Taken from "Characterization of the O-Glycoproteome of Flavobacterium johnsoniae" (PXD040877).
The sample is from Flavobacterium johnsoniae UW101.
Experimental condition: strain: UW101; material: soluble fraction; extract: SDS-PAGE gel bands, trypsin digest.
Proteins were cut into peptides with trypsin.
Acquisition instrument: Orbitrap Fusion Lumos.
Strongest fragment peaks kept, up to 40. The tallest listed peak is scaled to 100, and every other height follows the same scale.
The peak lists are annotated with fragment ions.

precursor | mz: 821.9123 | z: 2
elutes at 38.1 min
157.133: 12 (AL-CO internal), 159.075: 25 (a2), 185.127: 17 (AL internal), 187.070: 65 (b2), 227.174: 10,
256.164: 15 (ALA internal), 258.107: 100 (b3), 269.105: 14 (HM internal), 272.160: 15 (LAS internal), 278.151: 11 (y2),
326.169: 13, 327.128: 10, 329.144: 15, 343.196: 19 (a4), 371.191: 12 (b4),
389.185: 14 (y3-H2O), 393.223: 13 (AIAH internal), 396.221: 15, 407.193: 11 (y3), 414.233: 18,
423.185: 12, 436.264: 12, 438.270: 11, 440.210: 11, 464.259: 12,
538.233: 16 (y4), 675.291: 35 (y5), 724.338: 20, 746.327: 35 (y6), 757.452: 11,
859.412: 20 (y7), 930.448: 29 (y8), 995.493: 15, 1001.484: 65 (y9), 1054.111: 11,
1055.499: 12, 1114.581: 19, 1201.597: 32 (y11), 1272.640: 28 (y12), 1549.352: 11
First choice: GEALASIAAIAHMEMK, very high, 99%
Modifications: none | Formula: C70H119N19O22S2 | Calculated mass: 1641.8218 Da | Precursor mass error: -7.2 ppm | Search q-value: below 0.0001 | Measured neutral mass: 1641.810 Da | Residues the ladder does not order: G1-E2, S6-I7, M15-K16